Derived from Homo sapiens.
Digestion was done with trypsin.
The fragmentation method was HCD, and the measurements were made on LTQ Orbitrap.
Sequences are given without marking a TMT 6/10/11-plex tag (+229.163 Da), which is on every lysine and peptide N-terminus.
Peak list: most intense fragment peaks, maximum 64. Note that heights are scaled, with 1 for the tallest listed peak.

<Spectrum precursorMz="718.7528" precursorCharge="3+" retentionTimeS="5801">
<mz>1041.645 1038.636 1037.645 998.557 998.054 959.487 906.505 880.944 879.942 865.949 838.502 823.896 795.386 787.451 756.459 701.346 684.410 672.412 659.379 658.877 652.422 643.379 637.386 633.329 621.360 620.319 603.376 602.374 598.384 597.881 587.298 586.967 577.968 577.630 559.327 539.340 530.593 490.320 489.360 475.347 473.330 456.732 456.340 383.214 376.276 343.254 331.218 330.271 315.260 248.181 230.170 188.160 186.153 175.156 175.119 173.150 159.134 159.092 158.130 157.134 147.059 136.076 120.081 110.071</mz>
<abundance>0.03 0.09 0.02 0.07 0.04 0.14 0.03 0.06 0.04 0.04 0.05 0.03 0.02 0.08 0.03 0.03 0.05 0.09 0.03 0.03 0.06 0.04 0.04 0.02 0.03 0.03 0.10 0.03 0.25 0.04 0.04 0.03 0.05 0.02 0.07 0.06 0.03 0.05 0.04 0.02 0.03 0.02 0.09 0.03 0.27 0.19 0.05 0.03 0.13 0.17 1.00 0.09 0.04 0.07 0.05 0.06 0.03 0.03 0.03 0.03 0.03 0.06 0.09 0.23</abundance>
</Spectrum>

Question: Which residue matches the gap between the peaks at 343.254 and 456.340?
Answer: gap=113.086; residue=leucine or isoleucine (L/I); residue mass=113.084

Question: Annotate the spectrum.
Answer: 136.08: immonium Y, 159.09: immonium W, 230.17: intact tag, 315.26: a1, 343.25: b1, 376.28: y1, 456.34: b2, 539.34: y2, 598.38: y5^2, 652.42: y3, 658.88: b8^2, 659.38: b8^2 M+1, 672.41: b4, 684.41: y7^2, 787.45: b5, 838.50: y4, 906.51: y11^2, 959.49: b7

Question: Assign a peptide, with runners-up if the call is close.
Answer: LLTDDGN[Deamidated]KWLYK - 99%

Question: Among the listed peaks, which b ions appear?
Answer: b1, b2, b4, b5, b7 and b8.

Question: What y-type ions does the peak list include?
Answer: y1, y2, y3, y4, y5, y7 and y11.

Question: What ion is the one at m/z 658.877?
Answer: The peak at m/z 658.877 is the ion b8^2, which here means the first 8 residues (LLTDDGNK), charge 2+.

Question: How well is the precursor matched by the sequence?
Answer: From the calculated m/z, 718.7520, an error of +1.1 ppm follows.